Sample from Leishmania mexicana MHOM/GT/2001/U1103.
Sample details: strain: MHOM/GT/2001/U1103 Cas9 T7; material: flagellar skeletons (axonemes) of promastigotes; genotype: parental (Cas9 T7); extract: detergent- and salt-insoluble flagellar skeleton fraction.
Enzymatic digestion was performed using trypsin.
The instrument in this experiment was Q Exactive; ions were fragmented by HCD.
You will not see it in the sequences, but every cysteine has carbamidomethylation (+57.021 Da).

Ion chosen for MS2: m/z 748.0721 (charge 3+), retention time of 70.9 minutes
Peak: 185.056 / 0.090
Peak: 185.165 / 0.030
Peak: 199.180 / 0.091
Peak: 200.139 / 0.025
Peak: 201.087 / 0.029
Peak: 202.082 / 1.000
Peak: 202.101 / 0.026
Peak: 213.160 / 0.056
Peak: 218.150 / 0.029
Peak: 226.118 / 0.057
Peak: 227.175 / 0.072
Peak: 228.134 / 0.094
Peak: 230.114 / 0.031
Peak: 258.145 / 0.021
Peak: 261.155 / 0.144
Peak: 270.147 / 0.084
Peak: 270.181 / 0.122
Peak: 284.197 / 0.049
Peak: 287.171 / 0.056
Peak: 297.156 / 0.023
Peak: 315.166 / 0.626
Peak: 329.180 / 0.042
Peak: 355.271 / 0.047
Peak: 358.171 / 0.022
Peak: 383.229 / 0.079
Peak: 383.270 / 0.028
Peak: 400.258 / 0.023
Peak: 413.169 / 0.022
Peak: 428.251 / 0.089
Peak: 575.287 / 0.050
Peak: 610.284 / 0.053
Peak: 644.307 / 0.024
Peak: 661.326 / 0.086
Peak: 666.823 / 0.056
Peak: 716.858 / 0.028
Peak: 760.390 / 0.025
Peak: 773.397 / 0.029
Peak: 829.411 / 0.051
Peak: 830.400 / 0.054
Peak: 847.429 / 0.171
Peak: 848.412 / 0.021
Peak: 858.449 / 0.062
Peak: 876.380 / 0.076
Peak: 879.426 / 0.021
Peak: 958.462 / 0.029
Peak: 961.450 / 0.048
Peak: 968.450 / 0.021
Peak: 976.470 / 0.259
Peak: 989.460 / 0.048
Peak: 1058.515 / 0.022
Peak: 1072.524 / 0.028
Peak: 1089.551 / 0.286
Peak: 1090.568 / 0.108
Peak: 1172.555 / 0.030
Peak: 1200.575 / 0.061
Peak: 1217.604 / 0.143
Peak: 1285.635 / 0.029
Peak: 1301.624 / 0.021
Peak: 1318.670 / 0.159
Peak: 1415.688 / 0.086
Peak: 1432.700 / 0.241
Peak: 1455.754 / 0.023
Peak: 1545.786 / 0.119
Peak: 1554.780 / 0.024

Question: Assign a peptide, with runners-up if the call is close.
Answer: SNLLVGILNTQLESVREDNK
Probability: 99%
Other contenders: none

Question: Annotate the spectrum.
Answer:
m/z 185.056: b(2)-NH3
m/z 185.165: int(LV-CO)
m/z 199.180: int(LL-CO)
m/z 200.139: int(NL-CO)
m/z 202.082: b(2)
m/z 213.160: int(LV)
m/z 227.175: int(LL)
m/z 228.134: int(NL)
m/z 230.114: int(TQ)
m/z 261.155: y(2)
m/z 270.181: int(LVG)
m/z 284.197: int(GIL)
m/z 287.171: a(3)
m/z 297.156: b(3)-H2O
m/z 315.166: b(3)
m/z 329.180: int(LNT)
m/z 358.171: y(3)-H2O
m/z 400.258: a(4)
m/z 428.251: b(4)
m/z 661.326: y(5)
m/z 716.858: y(12)²⁺
m/z 760.390: y(6)
m/z 773.397: y(13)²⁺
m/z 829.411: y(7)-H2O
m/z 830.400: y(7)-NH3
m/z 847.429: y(7)
m/z 858.449: y(15)²⁺
m/z 958.462: y(8)-H2O
m/z 976.470: y(8)
m/z 1072.524: y(9)-NH3
m/z 1089.551: y(9)
m/z 1200.575: y(10)-NH3
m/z 1217.604: y(10)
m/z 1301.624: y(11)-NH3
m/z 1318.670: y(11)
m/z 1432.700: y(12)
m/z 1545.786: y(13)

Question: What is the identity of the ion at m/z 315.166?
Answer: That's b(3) at m/z 315.166, in other words the first 3 residues (SNL), charge 1+.

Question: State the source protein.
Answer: Uncharacterized protein (LMXM_36_5340, E9ATW8), residues 258 to 277.

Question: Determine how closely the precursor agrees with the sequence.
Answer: The calculated value is m/z 748.0728, and the resulting error is -0.9 ppm.

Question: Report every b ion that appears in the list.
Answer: b2, b3 and b4.